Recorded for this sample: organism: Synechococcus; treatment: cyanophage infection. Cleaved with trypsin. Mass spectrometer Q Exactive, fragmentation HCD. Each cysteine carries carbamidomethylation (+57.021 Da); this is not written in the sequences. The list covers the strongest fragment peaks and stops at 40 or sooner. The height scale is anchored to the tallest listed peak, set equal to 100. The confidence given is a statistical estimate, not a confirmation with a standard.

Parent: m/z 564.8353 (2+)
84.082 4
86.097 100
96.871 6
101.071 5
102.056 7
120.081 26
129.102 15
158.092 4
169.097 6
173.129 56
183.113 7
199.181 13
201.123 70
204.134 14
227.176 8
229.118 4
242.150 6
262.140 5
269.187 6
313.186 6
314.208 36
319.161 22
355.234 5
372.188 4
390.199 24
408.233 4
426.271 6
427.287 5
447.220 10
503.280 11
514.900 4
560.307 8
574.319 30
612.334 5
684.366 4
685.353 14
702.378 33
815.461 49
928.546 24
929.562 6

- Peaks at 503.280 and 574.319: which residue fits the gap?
  Here the gap is 71.039, a match for alanine (A) with its residue mass of 71.037.

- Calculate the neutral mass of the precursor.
  The neutral mass is 1127.656 Da, from (m/z − 1.00728) × 2.

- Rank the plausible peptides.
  {"SLILQAIAN(+0.98)GK": "99%"}

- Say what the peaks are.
  84.082 [immonium K-NH3], 86.097 [immonium L/I], 101.071 [immonium Q], 129.102 [y1-H2O], 173.129 [a2], 183.113 [b2-H2O], 199.181 [int(LI-CO)], 201.123 [b2], 204.134 [y2], 227.176 [int(LI)], 242.150 [int(LQ)], 313.186 [int(LQA)], 314.208 [b3], 319.161 [y3], 355.234 [int(ILQ)], 372.188 [y4-H2O], 390.199 [y4], 408.233 [y8++], 426.271 [int(ILQA)], 427.287 [b4], 503.280 [y5], 574.319 [y6], 685.353 [y7-NH3], 702.378 [y7], 815.461 [y8], 928.546 [y9]

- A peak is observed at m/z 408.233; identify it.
  The peak at m/z 408.233 is assigned to y8++, which represents the last 8 residues (LQAIANGK), charge 2+.

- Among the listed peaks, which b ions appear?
  b2, b3 and b4.